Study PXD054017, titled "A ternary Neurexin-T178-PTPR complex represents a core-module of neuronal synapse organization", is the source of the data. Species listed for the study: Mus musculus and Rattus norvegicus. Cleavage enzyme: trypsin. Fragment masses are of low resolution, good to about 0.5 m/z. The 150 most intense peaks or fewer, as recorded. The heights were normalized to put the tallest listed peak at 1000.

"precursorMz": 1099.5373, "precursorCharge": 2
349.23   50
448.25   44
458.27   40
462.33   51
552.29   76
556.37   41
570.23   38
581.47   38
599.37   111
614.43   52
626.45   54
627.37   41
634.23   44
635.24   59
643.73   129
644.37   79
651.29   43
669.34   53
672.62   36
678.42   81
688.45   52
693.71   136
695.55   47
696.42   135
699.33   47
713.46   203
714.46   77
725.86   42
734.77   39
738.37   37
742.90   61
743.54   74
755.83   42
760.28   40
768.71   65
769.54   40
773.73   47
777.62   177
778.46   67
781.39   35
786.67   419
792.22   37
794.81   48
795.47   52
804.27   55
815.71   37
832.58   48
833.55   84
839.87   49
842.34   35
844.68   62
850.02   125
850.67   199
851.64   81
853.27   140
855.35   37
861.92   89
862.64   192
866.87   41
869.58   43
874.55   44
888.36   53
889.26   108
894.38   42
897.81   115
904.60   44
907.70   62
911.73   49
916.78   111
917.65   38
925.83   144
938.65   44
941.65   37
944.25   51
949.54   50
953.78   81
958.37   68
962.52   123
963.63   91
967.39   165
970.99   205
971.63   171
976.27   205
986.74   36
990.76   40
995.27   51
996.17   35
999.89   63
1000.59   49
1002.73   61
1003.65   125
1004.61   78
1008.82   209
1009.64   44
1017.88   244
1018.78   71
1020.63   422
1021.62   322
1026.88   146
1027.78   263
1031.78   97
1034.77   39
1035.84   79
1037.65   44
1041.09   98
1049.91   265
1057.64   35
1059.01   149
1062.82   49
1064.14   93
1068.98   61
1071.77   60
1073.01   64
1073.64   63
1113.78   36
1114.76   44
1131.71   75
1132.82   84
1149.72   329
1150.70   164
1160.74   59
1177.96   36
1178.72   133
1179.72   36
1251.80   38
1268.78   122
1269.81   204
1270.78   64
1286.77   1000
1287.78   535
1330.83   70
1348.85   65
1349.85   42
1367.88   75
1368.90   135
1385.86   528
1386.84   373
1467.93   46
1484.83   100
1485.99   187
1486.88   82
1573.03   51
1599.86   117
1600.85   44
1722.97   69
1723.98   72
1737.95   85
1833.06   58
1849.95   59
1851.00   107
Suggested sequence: GSLFAC(triox)SVVHEGLHNHLTTK
Match confidence: 0.90
Alternatives: none close
Formula: C94H148N28O31S
Precursor error: +0.7 ppm
Backbone bonds with an ion: 17 of 19
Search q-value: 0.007
Neutral mass: 2197.060 Da
Order not shown by the fragments: G1-S2, T19-K20
Peak identities: 349.23 = y3, 458.27 = b5-18, 462.33 = y4, 581.47 = y5-18, 599.37 = y5 or a6, 627.37 = b6, 693.71 = y12(2+), 695.55 = y6-18, 696.42 = b7-18, 713.46 = y6, 777.62 = y14-18(2+), 786.67 = y14(2+), 795.47 = b8-18, 832.58 = y7-18, 833.55 = y7-17, 850.67 = y7, 851.64 = y7+i, 897.81 = y16(2+), 963.63 = y8, 970.99 = y17(2+), 976.27 = b18(2+), 1002.73 = y9-18, 1003.65 = y9-17, 1004.61 = y9-17+i, 1020.63 = y9, 1021.62 = y9+i, 1027.78 = y18(2+), 1131.71 = y10-18, 1149.72 = y10, 1150.70 = y10+i, 1178.72 = b11, 1179.72 = b11+i, 1268.78 = y11-18, 1269.81 = y11-17, 1270.78 = y11-17+i, 1286.77 = y11, 1287.78 = y11+i, 1348.85 = b13, 1349.85 = b13+i, 1367.88 = y12-18, 1368.90 = y12-17, 1385.86 = y12, 1386.84 = y12+i, 1467.93 = y13-17, 1484.83 = y13, 1599.86 = b15, 1600.85 = b15+i, 1722.97 = y15, 1723.98 = y15+i, 1849.95 = b17